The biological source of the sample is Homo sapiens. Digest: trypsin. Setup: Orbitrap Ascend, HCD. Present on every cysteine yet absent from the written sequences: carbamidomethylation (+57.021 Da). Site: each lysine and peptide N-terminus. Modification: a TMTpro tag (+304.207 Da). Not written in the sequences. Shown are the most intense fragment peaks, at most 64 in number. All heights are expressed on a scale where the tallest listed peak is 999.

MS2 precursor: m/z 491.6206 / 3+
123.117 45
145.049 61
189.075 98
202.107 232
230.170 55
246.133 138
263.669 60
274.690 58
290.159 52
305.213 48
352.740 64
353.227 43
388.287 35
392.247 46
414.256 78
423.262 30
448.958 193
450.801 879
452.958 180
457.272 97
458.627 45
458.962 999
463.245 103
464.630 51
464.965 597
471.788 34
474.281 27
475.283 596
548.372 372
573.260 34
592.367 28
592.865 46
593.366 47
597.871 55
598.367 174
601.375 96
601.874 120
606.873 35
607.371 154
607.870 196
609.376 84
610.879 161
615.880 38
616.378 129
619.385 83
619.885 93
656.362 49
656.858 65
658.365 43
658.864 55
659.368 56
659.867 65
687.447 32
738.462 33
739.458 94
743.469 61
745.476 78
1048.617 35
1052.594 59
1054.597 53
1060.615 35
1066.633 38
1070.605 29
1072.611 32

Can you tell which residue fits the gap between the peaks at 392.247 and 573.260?
The two peaks differ by 181.013; this matches threonine (T) with phosphorylation, residue mass 181.014.

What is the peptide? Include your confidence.
* ST(ph)PVRPK (0.90)

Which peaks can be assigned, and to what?
274.69: y2++; 305.21: cleaved tag; 352.74: y3++; 353.23: int PVR; 392.25: b1; 414.26: b5-H3PO4++; 450.80: y5++; 458.96: parent-H3PO4+++; 463.25: b5++; 475.28: b2-H3PO4; 548.37: y2; 573.26: b2; 687.45: y3-NH3

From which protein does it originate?
Inactive tyrosine-protein kinase PEAK1 (PEAK1, Q9H792), residues 812 to 818.

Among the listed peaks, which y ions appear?
y2, y3 and y5.

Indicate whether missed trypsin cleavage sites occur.
Missed sites: 0.